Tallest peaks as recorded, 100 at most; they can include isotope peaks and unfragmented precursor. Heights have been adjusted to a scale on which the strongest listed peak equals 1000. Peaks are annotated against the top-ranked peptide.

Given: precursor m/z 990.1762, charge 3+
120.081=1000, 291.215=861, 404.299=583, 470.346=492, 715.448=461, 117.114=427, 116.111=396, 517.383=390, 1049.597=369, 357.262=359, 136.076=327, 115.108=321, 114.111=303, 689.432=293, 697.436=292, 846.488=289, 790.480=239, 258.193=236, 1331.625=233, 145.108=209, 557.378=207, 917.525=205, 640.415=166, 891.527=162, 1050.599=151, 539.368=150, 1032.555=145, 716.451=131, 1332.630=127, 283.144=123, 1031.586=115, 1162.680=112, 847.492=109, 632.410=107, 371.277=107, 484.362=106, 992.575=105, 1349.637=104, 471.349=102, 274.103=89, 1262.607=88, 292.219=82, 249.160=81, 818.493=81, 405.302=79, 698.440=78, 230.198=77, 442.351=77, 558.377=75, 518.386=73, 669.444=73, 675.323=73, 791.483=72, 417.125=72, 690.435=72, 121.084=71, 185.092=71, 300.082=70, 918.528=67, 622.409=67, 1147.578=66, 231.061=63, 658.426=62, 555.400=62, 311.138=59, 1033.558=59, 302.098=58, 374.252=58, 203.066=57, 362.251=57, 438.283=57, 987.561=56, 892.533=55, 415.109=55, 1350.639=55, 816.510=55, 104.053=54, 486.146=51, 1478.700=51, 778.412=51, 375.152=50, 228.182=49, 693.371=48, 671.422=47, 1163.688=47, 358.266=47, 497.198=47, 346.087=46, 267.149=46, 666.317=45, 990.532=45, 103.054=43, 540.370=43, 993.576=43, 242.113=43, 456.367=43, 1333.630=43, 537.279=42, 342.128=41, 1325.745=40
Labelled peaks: 291.215 (y1 +K[+144.1021]) | 404.299 (y2 +L) | 517.383 (y3 +I) | 632.410 (y4 +D) | 689.432 (y5 +G) | 790.480 (y6 +T) | 891.527 (y7 +T) | 992.575 (y8 +T) | 1049.597 (y9 +G) | 1162.680 (y10 +L) | 1325.745 (y11 +Y) | 258.193 (b1 +[+144.1021]-I) | 357.262 (b2 +V) | 470.346 (b3 +L) | 557.378 (b4 +S) | 658.426 (b5 +T) | 715.448 (b6 +G) | 846.488 (b7 +M) | 917.525 (b8 +A) | 1032.555 (b9 +D) | 1147.578 (b10 +D) | 1262.607 (b11 +D) | 1349.637 (b12 +S) | 671.422 (y5-H2O) | 1031.586 (y9-H2O) | 539.368 (b4-H2O) | 640.415 (b5-H2O) | 697.436 (b6-H2O) | 1331.625 (b12-H2O) | 1478.700 (b13-H2O) | 230.198 (a1) | 442.351 (a3) | 818.493 (a7) | 203.066 (internal DS) | 231.061 (internal DD) | 274.103 (internal TGD) | 283.144 (internal FY-CO) | 302.098 (internal ADD) | 311.138 (internal FY) | 346.087 (internal DDD) | 375.152 (internal TTGD) | 417.125 (internal ADDD) | 104.053 (imm. M) | 120.081 (imm. F) | 136.076 (imm. Y) | 145.108 (intact tag) | 114.111 (tag reporter) | 115.108 (tag reporter) | 116.111 (tag reporter) | 117.114 (tag reporter) | 121.084 (imm. F M+1) | 292.219 (y1 M+1) | 358.266 (b2 M+1) | 405.302 (y2 M+1) | 471.349 (b3 M+1) | 518.386 (y3 M+1) | 540.370 (b4-H2O M+1) | 558.377 (b4 M+1) | 690.435 (y5 M+1) | 698.440 (b6-H2O M+1) | 716.451 (b6 M+1) | 791.483 (y6 M+1) | 847.492 (b7 M+1) | 892.533 (y7 M+1) | 918.528 (b8 M+1) | 993.576 (y8 M+1) | 1033.558 (b9 M+1) | 1050.599 (y9 M+1) | 1163.688 (y10 M+1) | 1332.630 (b12-H2O M+1) | 1333.630 (b12-H2O M+2) | 1350.639 (b12 M+1)
Best candidate: [+144.1021]-IVLSTGMADDDSFFYLGTTTGDILK[+144.1021] (99%)
Chemical formula: C128[13C]6H210N28[15N]2O43S
Monoisotopic mass: 2967.5031 Da
Precursor error: +1.2 ppm
Matched intensity: 88%
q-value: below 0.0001
Source protein: Cilia- and flagella-associated protein 52 (Cfap52, Q5F201)
Species: Mus musculus
Neutral mass: 2967.507 Da
Residues whose order the peaks leave open: none

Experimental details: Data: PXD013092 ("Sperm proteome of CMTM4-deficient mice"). This one is from Mus musculus. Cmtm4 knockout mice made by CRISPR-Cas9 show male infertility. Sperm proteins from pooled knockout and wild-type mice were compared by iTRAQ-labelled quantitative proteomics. The sample: material: sperm; itraq mix: Cmtm4 knockout and wild type. Protein digestion was performed with trypsin. Spectra from Q Exactive.